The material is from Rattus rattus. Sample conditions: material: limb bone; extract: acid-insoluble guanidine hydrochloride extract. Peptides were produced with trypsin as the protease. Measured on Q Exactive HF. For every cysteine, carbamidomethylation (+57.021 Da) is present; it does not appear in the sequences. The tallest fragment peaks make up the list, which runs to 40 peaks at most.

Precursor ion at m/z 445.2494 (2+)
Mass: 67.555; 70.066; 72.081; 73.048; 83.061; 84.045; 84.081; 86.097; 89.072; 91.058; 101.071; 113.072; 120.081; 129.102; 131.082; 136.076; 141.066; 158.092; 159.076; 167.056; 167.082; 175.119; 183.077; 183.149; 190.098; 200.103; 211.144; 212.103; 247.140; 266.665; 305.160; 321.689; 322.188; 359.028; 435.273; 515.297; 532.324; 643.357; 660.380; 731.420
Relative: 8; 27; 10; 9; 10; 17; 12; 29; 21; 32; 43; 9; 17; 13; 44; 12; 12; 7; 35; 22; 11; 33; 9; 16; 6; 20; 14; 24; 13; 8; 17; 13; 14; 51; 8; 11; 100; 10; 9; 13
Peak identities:
70.066 → imm P
84.045 → imm Q-17
86.097 → imm L/I
101.071 → imm Q
120.081 → imm F
131.082 → a(2)
141.066 → b(2)-18
158.092 → y(1)-17
159.076 → b(2)
175.119 → y(1)
183.149 → int. PI-28
200.103 → int. AQ
211.144 → int. PI
212.103 → b(3)-18
266.665 → y(4)^2+
305.160 → y(2)-17
322.188 → y(2)
435.273 → y(3)
515.297 → y(4)-17
532.324 → y(4)
643.357 → y(5)-17
660.380 → y(5)
731.420 → y(6)
Proposed peptide: ASAQPIFR
ID confidence: very strong
Elemental formula: C40H64N12O11
Precursor mass error: +2.8 ppm
Share of listed intensity explained: 67%
Bond coverage: 6 of 7
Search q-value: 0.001
Neutral mass: 888.484 Da
Peptide ends: one end was not made by the enzyme